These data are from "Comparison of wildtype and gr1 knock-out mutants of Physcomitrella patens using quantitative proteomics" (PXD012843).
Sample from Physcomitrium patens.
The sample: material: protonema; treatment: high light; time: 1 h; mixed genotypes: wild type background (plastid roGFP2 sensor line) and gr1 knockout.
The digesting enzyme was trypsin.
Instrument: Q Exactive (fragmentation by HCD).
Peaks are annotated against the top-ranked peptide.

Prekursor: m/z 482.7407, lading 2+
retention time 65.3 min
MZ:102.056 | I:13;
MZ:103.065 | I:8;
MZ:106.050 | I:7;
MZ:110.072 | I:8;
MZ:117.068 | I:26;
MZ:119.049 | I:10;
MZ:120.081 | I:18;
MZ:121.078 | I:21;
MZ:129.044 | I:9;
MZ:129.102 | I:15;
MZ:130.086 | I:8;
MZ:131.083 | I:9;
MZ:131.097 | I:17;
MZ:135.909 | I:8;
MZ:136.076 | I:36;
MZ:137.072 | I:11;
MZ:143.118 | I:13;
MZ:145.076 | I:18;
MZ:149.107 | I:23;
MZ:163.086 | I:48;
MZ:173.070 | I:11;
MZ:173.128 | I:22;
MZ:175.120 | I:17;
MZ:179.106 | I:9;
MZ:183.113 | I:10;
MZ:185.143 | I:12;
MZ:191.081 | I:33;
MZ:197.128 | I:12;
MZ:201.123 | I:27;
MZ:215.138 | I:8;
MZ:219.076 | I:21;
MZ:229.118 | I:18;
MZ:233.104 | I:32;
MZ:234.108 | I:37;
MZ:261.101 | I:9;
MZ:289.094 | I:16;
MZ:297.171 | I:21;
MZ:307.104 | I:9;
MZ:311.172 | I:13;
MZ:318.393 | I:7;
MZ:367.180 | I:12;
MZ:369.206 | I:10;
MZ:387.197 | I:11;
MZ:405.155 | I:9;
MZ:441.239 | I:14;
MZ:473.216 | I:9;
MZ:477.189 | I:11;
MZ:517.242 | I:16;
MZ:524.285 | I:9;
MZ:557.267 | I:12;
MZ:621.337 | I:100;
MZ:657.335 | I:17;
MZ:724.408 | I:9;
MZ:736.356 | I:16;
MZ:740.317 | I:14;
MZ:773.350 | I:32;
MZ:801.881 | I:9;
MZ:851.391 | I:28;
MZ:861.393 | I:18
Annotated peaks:
175.120 y1
524.285 y4
621.337 y5
311.172 y5 2+
736.356 y6
851.391 y7
229.118 b2
201.123 a2
136.076 Imm-Y
Peptide call: IDDPSYVR
Certainty: confident
Theoretical neutral mass: 963.4662 Da
Mass error: +0.7 ppm
Share of listed intensity explained: 26%
Cleavages seen: 5 of 7
Protein's organism: Physcomitrium patens